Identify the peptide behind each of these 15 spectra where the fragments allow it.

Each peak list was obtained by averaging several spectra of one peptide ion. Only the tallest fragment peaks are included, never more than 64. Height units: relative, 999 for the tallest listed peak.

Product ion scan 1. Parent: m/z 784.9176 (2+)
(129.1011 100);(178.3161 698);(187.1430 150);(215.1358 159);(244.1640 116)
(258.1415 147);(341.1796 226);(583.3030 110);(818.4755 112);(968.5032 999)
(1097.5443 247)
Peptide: TGVTLEPINSQNAPK
How sure: strong, 90%
Chemical formula: C67H113N19O24; Source protein: Glutamate/gamma-aminobutyrate antiporter (gadC, P63235); Species: Escherichia coli
Peaks accounted for:
  968.5032 y9
  1097.5443 y10
  341.1796 b4-H2O
  215.1358 TL internal
  187.1430 TL-CO internal
  258.1415 b3
  244.1640 y2
  583.3030 b6-H2O
  129.1011 y1-H2O

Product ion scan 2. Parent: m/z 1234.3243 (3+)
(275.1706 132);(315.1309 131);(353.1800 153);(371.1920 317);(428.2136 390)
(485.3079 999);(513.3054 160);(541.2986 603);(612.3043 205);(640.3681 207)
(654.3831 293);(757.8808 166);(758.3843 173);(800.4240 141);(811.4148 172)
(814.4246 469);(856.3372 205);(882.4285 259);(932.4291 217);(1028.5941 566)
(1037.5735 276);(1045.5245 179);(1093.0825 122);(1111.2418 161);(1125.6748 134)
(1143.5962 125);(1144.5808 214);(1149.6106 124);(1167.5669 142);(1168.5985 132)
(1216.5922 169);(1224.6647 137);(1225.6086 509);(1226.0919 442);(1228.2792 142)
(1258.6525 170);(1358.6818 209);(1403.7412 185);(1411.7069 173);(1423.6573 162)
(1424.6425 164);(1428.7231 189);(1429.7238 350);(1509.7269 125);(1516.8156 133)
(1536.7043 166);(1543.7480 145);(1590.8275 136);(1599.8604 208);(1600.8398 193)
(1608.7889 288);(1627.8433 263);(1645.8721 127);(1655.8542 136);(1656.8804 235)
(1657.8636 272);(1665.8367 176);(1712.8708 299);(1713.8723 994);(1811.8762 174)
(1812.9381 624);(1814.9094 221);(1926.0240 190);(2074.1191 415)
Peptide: TPATPDQAEKQPLHIPFAIELYDNEGKVIPLQK
How sure: strong, 90%
Chemical formula: C169H266N42O51; Source protein: Aminopeptidase N (pepN, P04825); Species: Escherichia coli
Peaks accounted for:
  485.3079 y4
  1713.8723 b31^2
  1812.9381 y16-NH3
  814.4246 b15^2
  2074.1191 y18
  1429.7238 b26-H2O^2
  371.1920 b4
  1037.5735 y18^2
  1627.8433 b15
  1656.8804 y29-H2O^2
  1599.8604 a15
  1600.8398 a15 isotope
  1403.7412 y12
  758.3843 b14^2 isotope
  757.8808 b14^2
  353.1800 b4-H2O
  1543.7480 b28-NH3^2
  1167.5669 b11
  1125.6748 y10
  1516.8156 y13
  275.1706 y2
  315.1309 DQA internal
  1645.8721 y14
  1149.6106 b21^2
  1093.0825 b20^2

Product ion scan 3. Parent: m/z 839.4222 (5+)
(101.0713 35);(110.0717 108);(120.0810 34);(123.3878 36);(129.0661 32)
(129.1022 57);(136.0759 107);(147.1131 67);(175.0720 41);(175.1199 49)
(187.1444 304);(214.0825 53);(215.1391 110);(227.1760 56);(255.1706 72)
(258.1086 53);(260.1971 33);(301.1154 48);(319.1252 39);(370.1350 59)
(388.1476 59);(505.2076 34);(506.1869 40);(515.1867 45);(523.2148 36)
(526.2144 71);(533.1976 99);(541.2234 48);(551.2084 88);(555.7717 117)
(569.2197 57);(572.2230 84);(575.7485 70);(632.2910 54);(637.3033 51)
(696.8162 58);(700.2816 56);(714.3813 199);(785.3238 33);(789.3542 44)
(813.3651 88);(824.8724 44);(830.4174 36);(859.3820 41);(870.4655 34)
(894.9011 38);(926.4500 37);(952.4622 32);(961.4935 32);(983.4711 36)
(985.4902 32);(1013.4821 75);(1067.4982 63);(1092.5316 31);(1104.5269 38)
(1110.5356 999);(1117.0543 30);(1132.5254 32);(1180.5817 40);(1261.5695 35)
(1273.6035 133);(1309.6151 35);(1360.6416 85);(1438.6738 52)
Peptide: TIAGEIGSSTM(+15.99)PHKVN(+0.98)PIDFENSEGNLGLSNAVLQHLASK
How sure: very weak, 25%
Alternative assignments: TIAGEIGSSTM(+15.99)PHKVNPIDFENSEGN(+0.98)LGLSNAVLQHLASK, very weak, 10%; TIAGEIGSSTM(+15.99)PHKVNPIDFEN(+0.98)SEGNLGLSNAVLQHLASK, very weak, 10%; TIAGEIGSSTM(+15.99)PHKVNPIDFENSEGNLGLSN(+0.98)AVLQHLASK, very weak, 10%
The peaks do not settle the modification site.
Peaks accounted for for the leading candidate:
  187.1444 a2
  215.1391 b2
  110.0717 immonium H
  147.1131 y1
  129.1022 y1-H2O
  983.4711 b19^2
  101.0713 immonium Q
  120.0810 immonium F

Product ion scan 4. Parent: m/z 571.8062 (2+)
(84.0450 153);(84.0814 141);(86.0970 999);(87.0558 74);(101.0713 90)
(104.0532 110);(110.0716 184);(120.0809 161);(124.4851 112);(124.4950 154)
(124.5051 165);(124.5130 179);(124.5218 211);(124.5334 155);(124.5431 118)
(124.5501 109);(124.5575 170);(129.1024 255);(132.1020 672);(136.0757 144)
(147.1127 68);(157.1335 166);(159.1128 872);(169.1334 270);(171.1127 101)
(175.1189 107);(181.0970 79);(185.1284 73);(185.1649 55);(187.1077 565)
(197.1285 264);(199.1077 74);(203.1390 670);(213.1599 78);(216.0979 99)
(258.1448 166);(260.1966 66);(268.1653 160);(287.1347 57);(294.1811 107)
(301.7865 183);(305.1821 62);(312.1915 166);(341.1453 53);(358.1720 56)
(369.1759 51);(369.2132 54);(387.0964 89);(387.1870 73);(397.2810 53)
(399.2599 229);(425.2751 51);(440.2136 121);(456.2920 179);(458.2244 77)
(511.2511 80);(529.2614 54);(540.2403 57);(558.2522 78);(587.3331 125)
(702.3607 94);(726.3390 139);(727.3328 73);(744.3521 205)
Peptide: SVAEAANTPVAL
How sure: very strong, 99%
Chemical formula: C49H83N13O18; Source protein: tRNA (cytidine/uridine-2'-O-)-methyltransferase TrmJ (trmJ, P0AE01); Species: Escherichia coli
Peaks accounted for:
  86.0970 immonium L/I
  159.1128 a2
  132.1020 y1
  203.1390 y2
  187.1077 b2
  169.1334 PV-CO internal
  197.1285 PV internal
  399.2599 y4
  744.3521 b8
  258.1448 b3
  268.1653 PVA internal
  84.0450 immonium E-H2O
  726.3390 b8-H2O
  440.2136 b5-H2O
  171.1127 VA internal
  216.0979 NT internal
  511.2511 b6-H2O
  181.0970 TP-H2O internal
  458.2244 b5
  87.0558 immonium N
  199.1077 TP internal
  387.1870 b4
  727.3328 b8-NH3
  185.1284 y2-H2O
  287.1347 ANT internal
  358.1720 AANT internal
  529.2614 b6
  369.2132 TPVA internal
  369.1759 b4-H2O

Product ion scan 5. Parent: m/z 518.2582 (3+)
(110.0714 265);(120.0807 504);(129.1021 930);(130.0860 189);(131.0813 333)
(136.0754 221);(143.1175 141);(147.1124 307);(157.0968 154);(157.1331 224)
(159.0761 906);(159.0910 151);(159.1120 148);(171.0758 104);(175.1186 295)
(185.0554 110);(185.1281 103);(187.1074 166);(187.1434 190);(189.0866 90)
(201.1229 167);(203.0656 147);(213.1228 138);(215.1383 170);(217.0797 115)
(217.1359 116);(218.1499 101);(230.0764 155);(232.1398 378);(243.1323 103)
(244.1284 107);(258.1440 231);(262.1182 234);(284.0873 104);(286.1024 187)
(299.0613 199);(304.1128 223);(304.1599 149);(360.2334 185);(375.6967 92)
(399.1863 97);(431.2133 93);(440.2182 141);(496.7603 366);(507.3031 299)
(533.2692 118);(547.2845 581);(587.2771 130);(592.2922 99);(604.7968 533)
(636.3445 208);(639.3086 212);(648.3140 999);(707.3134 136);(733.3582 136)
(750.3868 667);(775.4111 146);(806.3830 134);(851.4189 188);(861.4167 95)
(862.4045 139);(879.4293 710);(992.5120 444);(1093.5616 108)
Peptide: TGVSN(+0.98)TLENEFKGR
How sure: very strong, 99%
Chemical formula: C65H105N19O25; Source protein: Chaperone protein Skp (skp, P0AEU7); Species: Escherichia coli
Peaks accounted for:
  648.3140 y11^2
  129.1021 GV-CO internal
  159.0761 b2
  879.4293 y7
  750.3868 y6
  547.2845 y9^2
  604.7968 y10^2
  120.0807 immonium F
  992.5120 y8
  232.1398 y2
  496.7603 y8^2
  131.0813 a2
  507.3031 y4
  175.1186 y1
  258.1440 b3
  304.1128 SN(+0.98)T internal
  639.3086 y11-H2O^2
  636.3445 y5
  187.1434 TL-CO internal
  286.1024 SN(+0.98)T-H2O internal
  360.2334 y3
  215.1383 TL internal
  187.1074 VS internal
  157.0968 GV internal
  159.1120 VS-CO internal
  203.0656 SN(+0.98) internal
  440.2182 y7^2
  862.4045 y7-NH3
  733.3582 y6-NH3
  217.0797 N(+0.98)T internal
  185.0554 SN(+0.98)-H2O internal
  1093.5616 y9
  244.1284 GVS internal
  243.1323 LE internal
  861.4167 y7-H2O
  431.2133 y7-H2O^2
  375.6967 y6^2
  189.0866 N(+0.98)T-CO internal

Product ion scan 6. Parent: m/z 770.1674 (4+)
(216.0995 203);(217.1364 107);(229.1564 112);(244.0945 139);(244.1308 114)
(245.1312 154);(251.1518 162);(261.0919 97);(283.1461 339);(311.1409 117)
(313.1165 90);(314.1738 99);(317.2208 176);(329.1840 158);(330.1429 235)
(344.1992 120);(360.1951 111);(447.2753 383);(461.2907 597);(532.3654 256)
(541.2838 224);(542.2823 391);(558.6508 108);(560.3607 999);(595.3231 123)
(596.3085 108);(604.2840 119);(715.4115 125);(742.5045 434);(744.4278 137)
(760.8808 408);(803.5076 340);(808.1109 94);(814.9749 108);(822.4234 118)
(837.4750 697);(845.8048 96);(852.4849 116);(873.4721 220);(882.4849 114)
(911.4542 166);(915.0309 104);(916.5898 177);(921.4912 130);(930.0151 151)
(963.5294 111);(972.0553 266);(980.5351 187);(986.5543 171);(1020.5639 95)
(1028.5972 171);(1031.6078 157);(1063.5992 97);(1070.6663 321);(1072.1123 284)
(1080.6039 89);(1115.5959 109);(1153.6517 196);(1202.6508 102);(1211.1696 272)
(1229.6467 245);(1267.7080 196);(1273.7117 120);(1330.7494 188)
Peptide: TINSQLDYSLNSLKVQNQDLGSGKLTLK
How sure: strong, 90%
Chemical formula: C133H225N37O46; Source protein: Protein YdgA (ydgA, P77804); Species: Escherichia coli
Peaks accounted for:
  803.5076 y8
  1072.1123 y20^2
  1211.1696 y22^2
  972.0553 y18^2
  330.1429 NSQ internal
  1267.7080 y23^2
  1153.6517 y21^2
  916.5898 y9
  1028.5972 y19^2
  329.1840 b3
  1031.6078 y10
  1273.7117 y12
  229.1564 y4-NH3^2
  963.5294 y18-NH3^2
  814.9749 y15^2
  915.0309 y17^2
  1202.6508 y22-NH3^2
  1063.5992 y20-NH3^2

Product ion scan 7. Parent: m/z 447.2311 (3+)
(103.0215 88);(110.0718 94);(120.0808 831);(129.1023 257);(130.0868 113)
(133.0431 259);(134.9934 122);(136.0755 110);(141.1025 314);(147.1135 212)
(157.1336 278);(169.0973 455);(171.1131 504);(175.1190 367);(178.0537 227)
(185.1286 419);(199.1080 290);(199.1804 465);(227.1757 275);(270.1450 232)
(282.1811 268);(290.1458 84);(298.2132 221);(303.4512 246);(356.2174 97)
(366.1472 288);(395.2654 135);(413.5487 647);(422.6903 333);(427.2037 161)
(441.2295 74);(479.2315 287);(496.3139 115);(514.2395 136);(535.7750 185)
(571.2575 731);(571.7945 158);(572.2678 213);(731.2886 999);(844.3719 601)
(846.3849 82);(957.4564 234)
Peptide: TPALLLC(+57.02)GSHDR
How sure: very strong, 99%
Chemical formula: C56H94N18O18S
Peaks accounted for:
  731.2886 y6
  571.2575 y5
  413.5487 y11^3
  844.3719 y7
  171.1131 a2
  199.1804 LL-CO internal
  169.0973 PA internal
  185.1286 AL internal
  175.1190 y1
  422.6903 y7^2
  141.1025 PA-CO internal
  199.1080 b2
  366.1472 y6^2
  479.2315 y8^2
  157.1336 AL-CO internal
  227.1757 LL internal
  282.1811 PAL internal
  133.0431 immonium C(cam)
  957.4564 y8
  270.1450 b3
  298.2132 ALL internal
  572.2678 y5 isotope
  535.7750 y9^2
  427.2037 y3
  514.2395 y4
  395.2654 PALL internal
  496.3139 b5
  110.0718 immonium H
  290.1458 y2
  441.2295 p-H2O^3

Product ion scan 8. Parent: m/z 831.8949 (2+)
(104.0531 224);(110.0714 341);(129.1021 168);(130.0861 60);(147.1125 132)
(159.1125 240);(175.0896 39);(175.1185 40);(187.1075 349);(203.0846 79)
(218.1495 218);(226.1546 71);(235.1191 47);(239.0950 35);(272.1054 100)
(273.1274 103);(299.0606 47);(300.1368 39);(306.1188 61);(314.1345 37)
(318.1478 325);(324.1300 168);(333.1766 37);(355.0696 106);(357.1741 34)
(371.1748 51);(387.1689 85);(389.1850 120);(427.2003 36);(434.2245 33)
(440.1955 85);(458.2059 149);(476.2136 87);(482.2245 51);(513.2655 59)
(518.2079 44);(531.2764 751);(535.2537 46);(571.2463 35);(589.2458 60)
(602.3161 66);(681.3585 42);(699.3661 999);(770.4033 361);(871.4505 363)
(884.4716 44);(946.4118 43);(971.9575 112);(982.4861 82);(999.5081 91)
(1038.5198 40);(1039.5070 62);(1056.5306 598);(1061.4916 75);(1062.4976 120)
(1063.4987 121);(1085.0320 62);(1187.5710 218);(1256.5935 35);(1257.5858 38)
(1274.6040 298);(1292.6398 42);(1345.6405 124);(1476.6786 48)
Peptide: SVMASMGQTAPAPSEAK
How sure: very strong, 99%
Chemical formula: C68H115N19O25S2
Peaks accounted for:
  699.3661 y7
  531.2764 y5
  1056.5306 y11
  871.4505 y9
  770.4033 y8
  187.1075 b2
  318.1478 b3
  1274.6040 y13
  159.1125 a2
  104.0531 immonium M
  218.1495 y2
  1187.5710 y12
  129.1021 y1-H2O
  458.2059 b5-H2O
  147.1125 y1
  1345.6405 y14
  389.1850 b4
  999.5081 y10
  476.2136 b5
  982.4861 y10-NH3
  203.0846 MA internal
  602.3161 y6
  1039.5070 y11-NH3
  130.0861 y1-NH3
  589.2458 b6-H2O
  513.2655 y5-H2O
  371.1748 b4-H2O
  482.2245 PAPSE internal
  1476.6786 y15
  946.4118 b10-H2O
  681.3585 y7-H2O
  1038.5198 y11-H2O
  175.0896 MA-CO internal
  300.1368 b3-H2O
  1257.5858 y13-NH3
  314.1345 PSE internal
  1256.5935 y13-H2O
  434.2245 y4

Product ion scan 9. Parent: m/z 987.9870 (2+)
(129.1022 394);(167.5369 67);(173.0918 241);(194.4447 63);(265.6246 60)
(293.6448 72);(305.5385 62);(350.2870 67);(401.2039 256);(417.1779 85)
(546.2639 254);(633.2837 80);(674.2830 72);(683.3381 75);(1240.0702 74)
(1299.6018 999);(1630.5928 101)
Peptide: TALDFKPYQLHDQNER
How sure: strong, 90%
Chemical formula: C87H131N25O28; Source protein: Glucose-1-phosphatase (agp, P19926); Species: Escherichia coli
Peaks accounted for:
  1299.6018 y10
  401.2039 b4
  546.2639 y4
  173.0918 b2

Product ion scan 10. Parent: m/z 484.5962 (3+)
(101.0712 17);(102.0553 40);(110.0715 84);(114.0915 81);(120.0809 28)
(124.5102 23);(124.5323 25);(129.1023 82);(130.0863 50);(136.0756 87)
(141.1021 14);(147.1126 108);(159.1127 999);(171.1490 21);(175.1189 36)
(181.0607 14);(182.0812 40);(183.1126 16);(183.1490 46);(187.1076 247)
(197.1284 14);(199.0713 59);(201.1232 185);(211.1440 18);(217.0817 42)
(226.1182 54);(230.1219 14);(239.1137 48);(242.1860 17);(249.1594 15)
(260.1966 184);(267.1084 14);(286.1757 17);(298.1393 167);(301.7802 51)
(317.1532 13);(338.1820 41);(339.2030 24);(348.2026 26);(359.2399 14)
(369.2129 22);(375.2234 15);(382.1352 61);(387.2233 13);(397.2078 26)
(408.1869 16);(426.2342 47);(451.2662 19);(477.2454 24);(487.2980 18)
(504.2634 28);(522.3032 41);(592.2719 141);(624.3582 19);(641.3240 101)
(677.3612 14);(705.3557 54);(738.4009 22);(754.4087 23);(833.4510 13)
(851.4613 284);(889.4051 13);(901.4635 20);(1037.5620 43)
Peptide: SVVESVPIHEDIK
How sure: very strong, 99%
Chemical formula: C64H106N16O22; Source protein: Mannonate dehydratase (uxuA, P24215); Species: Escherichia coli
Peaks accounted for:
  159.1127 a2
  851.4613 y7
  187.1076 b2
  260.1966 y2
  592.2719 PIHED internal
  147.1126 y1
  641.3240 y5
  110.0715 immonium H
  129.1023 y1-H2O
  382.1352 HED internal
  199.0713 ES-H2O internal
  705.3557 PIHEDI internal
  130.0863 y1-NH3
  239.1137 HE-CO internal
  426.2342 y7^2
  183.1490 PI-CO internal
  1037.5620 y9
  217.0817 ES internal
  102.0553 immonium E
  504.2634 y4
  397.2078 b4-H2O
  348.2026 PIH internal
  477.2454 PIHE internal
  754.4087 y6
  211.1440 PI internal
  286.1757 b3
  242.1860 y2-H2O
  375.2234 y3
  267.1084 HE internal
  197.1284 VP internal
  833.4510 y7-H2O

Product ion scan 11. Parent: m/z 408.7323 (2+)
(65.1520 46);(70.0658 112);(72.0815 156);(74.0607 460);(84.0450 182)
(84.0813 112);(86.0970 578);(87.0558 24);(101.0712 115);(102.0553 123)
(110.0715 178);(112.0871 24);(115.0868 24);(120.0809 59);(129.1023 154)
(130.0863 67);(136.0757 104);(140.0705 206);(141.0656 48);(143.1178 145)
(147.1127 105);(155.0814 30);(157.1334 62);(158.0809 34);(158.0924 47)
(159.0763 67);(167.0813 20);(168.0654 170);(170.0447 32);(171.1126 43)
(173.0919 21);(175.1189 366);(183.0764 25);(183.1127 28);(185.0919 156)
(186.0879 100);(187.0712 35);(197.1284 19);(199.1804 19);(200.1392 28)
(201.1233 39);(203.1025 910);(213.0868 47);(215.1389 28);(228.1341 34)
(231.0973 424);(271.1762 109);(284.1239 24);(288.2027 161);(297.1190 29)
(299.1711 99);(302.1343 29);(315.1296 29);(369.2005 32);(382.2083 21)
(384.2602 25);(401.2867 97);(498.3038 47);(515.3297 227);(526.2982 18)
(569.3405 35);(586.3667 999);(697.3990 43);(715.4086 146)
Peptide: TEANIIR
How sure: very strong, 99%
Chemical formula: C34H61N11O12; Source protein: Isoleucine--tRNA ligase (ileS, P00956); Species: Escherichia coli
Peaks accounted for:
  586.3667 y5
  203.1025 a2
  86.0970 immonium L/I
  74.0607 a1
  231.0973 b2
  175.1189 y1
  515.3297 y4
  84.0450 immonium E-H2O
  288.2027 y2
  715.4086 y6
  102.0553 immonium E
  271.1762 y2-NH3
  186.0879 AN internal
  299.1711 ANI internal
  401.2867 y3
  213.0868 b2-H2O
  158.0924 y1-NH3
  498.3038 y4-NH3
  697.3990 y6-H2O
  569.3405 y5-NH3
  228.1341 NI internal
  297.1190 EAN-H2O internal
  315.1296 EAN internal
  302.1343 b3
  200.1392 NI-CO internal
  384.2602 y3-NH3
  87.0558 immonium N
  284.1239 b3-H2O
  112.0871 immonium R-NH3

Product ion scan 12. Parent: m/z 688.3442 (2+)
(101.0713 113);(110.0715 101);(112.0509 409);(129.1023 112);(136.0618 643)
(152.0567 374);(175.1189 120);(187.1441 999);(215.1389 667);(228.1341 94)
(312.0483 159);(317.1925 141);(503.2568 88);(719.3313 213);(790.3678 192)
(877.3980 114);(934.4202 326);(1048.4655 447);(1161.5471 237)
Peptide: TIINGSASEADAAR
How sure: very strong, 99%
Chemical formula: C55H94N18O23; Source protein: Stringent starvation protein A (sspA, P0ACA3); Species: Escherichia coli
Peaks accounted for:
  187.1441 a2
  215.1389 b2
  1048.4655 y11
  934.4202 y10
  1161.5471 y12
  719.3313 y7
  790.3678 y8
  317.1925 y3
  175.1189 y1
  877.3980 y9
  228.1341 IN internal
  503.2568 y5

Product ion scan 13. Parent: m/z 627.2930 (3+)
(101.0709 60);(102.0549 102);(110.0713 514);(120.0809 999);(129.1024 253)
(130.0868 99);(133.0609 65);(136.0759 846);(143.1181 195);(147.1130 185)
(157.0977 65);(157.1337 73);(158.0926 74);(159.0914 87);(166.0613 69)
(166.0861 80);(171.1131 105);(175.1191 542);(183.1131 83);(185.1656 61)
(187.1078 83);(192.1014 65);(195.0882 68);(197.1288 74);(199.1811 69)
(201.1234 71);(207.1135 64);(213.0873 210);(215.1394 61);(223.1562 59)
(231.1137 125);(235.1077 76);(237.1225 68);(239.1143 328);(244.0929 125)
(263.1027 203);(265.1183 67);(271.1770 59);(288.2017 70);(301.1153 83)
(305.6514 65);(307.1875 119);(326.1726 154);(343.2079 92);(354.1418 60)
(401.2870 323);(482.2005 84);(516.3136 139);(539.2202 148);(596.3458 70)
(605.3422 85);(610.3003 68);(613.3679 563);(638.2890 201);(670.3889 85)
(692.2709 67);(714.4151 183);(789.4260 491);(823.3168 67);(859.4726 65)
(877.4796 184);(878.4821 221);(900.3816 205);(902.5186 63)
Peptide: THN(+0.98)QGVFDVYSPDMLR
How sure: very strong, 99%
Chemical formula: C82H122N22O27S; Source protein: PFL-like enzyme TdcE (tdcE, P42632); Species: Escherichia coli
Peaks accounted for:
  120.0809 immonium F
  136.0759 immonium Y
  175.1191 y1
  110.0713 immonium H
  239.1143 b2
  900.3816 b8
  638.2890 b6
  539.2202 b5
  482.2005 b4
  301.1153 N(+0.98)QG internal
  158.0926 y1-NH3
  288.2017 y2
  610.3003 a6
  101.0709 immonium Q
  354.1418 b3
  271.1770 y2-NH3

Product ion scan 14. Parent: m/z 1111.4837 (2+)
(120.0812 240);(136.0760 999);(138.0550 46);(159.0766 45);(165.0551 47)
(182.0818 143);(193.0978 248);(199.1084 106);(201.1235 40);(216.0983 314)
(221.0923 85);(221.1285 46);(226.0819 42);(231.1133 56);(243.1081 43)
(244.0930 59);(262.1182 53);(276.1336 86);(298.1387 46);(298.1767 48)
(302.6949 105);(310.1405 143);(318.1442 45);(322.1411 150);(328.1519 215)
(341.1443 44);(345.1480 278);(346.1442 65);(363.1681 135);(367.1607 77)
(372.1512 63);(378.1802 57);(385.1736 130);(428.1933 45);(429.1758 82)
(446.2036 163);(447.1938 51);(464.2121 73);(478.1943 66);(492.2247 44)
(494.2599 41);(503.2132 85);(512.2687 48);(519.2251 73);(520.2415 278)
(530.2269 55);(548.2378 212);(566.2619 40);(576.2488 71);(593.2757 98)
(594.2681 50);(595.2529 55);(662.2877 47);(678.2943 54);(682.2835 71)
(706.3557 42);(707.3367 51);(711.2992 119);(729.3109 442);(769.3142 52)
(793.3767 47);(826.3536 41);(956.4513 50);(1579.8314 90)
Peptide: TNFTFLSYFQN(+0.98)EPETGYY
How sure: strong, 90%
Chemical formula: C105H136N20O34; Source protein: Ferrichrome outer membrane transporter/phage receptor (fhuA, P06971); Species: Escherichia coli
Peaks accounted for:
  136.0760 immonium Y
  729.3109 y6
  216.0983 b2
  345.1480 y2
  193.0978 GY-CO internal
  120.0812 immonium F
  328.1519 PET internal
  548.2378 PETGY internal
  446.2036 b4-H2O
  322.1411 TGY internal
  310.1405 PET-H2O internal
  182.0818 y1
  363.1681 b3
  385.1736 PETG internal
  711.2992 y6-H2O
  593.2757 b5-H2O
  276.1336 FQ internal
  503.2132 y4
  221.0923 GY internal
  464.2121 b4
  346.1442 b3-NH3
  244.0930 QN(+0.98) internal
  262.1182 NF internal
  447.1938 b4-NH3
  707.3367 b6-NH3
  956.4513 b8-H2O
  159.0766 TG internal
  706.3557 b6-H2O
  201.1235 LS internal

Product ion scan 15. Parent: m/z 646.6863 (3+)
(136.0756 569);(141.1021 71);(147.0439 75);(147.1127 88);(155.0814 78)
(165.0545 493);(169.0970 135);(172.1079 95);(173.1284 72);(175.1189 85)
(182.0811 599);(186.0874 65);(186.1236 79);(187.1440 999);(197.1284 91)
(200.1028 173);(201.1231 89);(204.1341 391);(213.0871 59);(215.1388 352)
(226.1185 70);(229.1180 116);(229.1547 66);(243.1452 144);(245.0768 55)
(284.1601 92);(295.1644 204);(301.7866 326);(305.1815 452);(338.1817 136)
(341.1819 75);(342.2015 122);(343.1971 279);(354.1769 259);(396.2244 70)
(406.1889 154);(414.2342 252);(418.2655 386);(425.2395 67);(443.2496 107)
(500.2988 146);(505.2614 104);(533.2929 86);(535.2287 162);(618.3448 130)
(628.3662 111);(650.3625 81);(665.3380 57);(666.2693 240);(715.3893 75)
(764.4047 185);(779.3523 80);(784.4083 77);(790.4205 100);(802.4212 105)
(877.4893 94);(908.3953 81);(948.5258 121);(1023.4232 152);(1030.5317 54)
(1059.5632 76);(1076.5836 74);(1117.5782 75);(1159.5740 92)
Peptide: TIQALNNVSLHVPAGQIY
How sure: strong, 90%
Chemical formula: C87H140N24O26; Source protein: Methionine import ATP-binding protein MetN (metN, P30750); Species: Escherichia coli
Peaks accounted for:
  187.1440 a2
  182.0811 y1
  136.0756 immonium Y
  215.1388 b2
  343.1971 b3
  354.1769 PAGQ internal
  414.2342 b4
  295.1644 y2
  338.1817 SLH internal
  197.1284 b2-H2O
  226.1185 PAG internal
  396.2244 b4-H2O

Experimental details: Organism(s): Escherichia coli. Peptides were fragmented with HCD.